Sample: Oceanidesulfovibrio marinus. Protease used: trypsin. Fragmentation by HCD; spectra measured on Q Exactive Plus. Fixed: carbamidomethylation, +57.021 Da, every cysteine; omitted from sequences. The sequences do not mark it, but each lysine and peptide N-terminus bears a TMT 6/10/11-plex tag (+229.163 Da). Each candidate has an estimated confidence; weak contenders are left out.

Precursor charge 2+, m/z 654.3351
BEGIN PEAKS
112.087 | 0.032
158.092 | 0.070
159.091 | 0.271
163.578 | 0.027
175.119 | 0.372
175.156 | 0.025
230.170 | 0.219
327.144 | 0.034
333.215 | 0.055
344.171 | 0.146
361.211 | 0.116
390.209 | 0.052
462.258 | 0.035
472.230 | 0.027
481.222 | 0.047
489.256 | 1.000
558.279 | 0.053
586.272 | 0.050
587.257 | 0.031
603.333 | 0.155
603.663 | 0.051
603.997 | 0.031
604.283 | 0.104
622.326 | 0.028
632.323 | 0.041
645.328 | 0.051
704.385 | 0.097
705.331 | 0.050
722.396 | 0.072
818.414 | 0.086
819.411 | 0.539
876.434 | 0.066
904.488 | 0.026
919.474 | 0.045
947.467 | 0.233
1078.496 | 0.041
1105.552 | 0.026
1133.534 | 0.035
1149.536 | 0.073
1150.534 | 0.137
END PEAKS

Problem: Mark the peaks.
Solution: [(112.087, "imm R-NH3"), (158.092, "y1-NH3"), (159.091, "imm W"), (175.119, "y1"), (230.170, "tag ion"), (333.215, "a1"), (344.171, "y2-NH3"), (361.211, "b1"), (462.258, "a2"), (472.230, "y4-NH3"), (489.256, "y4"), (587.257, "y5-NH3"), (603.333, "b3"), (604.283, "y5"), (645.328, "parent-H2O++"), (704.385, "b4"), (705.331, "y6"), (818.414, "y7"), (819.411, "b5"), (876.434, "b6"), (919.474, "a7"), (947.467, "b7")]

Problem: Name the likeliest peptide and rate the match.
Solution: MELTN[+0.9840]GAWR
How sure: 99%
Other contenders: -